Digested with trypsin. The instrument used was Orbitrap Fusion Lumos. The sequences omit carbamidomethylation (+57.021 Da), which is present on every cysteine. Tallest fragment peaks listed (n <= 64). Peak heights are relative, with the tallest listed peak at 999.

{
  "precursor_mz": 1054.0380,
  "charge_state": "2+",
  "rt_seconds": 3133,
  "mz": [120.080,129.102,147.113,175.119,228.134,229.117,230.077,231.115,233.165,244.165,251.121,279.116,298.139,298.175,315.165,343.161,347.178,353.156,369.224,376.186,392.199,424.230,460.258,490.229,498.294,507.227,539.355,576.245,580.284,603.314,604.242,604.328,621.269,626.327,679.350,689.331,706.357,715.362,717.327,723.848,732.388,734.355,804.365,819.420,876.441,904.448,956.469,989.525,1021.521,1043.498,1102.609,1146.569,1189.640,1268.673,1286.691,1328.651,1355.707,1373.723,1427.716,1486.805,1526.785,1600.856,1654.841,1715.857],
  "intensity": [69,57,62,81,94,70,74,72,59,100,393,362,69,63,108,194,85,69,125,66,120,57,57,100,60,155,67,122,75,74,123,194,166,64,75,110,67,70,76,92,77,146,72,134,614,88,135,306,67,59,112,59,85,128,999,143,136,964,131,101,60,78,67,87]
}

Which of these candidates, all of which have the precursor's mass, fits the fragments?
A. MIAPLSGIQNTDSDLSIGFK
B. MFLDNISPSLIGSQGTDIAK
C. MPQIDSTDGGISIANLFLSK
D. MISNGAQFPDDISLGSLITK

Chosen: B (MFLDNISPSLIGSQGTDIAK). b and y ion matches: 2 for A, 17 for B, 2 for C and 1 for D.

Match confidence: high, 99%
Fragment ions: 1286.691 y13; 1373.723 y14; 876.441 y9; 251.121 a2; 279.116 b2; 989.525 y10; 604.328 y6; 343.161 internal-LDN; 621.269 b5; 507.227 b4; 734.355 b6; 1355.707 y14-H2O; 819.420 y8; 1268.673 y13-H2O; 604.242 b5-NH3; 392.199 b3; 1102.609 y11; 315.165 internal-NIS; 1486.805 y15; 490.229 internal-FLDN; 228.134 internal-NI; 1189.640 y12; 1600.856 y16; 732.388 y7; 717.327 b6-NH3; 230.077 internal-DN; 804.365 b7-NH3; 715.362 y7-NH3; 229.117 internal-LD; 120.080 Imm-F; 706.357 a6; 376.186 internal-FLD; 298.175 internal-ISP; 147.113 y1; 129.102 y1-H2O